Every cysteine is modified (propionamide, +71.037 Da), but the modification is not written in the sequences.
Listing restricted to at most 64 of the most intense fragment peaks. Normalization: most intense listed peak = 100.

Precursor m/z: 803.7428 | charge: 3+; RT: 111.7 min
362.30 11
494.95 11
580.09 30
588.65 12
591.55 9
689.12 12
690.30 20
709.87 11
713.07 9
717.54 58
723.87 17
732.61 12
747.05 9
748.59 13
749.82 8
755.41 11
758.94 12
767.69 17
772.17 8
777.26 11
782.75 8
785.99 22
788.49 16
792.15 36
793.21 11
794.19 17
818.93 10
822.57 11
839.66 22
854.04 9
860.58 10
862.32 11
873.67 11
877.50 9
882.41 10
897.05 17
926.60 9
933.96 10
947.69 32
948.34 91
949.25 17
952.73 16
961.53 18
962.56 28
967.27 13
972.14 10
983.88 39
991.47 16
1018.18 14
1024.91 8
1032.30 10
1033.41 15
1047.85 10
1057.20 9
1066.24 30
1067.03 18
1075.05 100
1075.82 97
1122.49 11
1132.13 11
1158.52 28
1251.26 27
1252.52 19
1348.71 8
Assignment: FLGGIEDMKEMPGAMIVIDSKK [99%]
PTMs: none; Intensity explained: 24%; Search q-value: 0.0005; Protein's organism: Eubacterium maltosivorans; Observed mass: 2408.207 Da; Stretches of unproven order: F1-L2, M8-K9, E10-M11, G13-I16, V17-I18, S20-K22
Fragment annotation: 362.30 = y3, 580.09 = y11^2, 689.12 = y6, 709.87 = y13^2, 839.66 = y15^2, 897.05 = y16^2, 961.53 = y17^2, 967.27 = b18^2, 991.47 = b9, 1018.18 = y18^2, 1075.05 = y20^2, 1158.52 = y11, 1348.71 = b12

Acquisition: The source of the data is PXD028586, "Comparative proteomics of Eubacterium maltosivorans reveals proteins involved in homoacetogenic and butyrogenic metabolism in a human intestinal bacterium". Sample: Eubacterium maltosivorans. Cells harvested at late exponential phase; in-stage-tip preparation with DTT reduction, acrylamide alkylation, on-tip trypsin digestion on C18 membranes; nanoLC-MS/MS on an LTQ-Orbitrap XL. The sample: material: cells; time: late exponential phase. The sample was digested using trypsin. Fragmented using CID. Expect fragment mass errors of up to 0.5 m/z.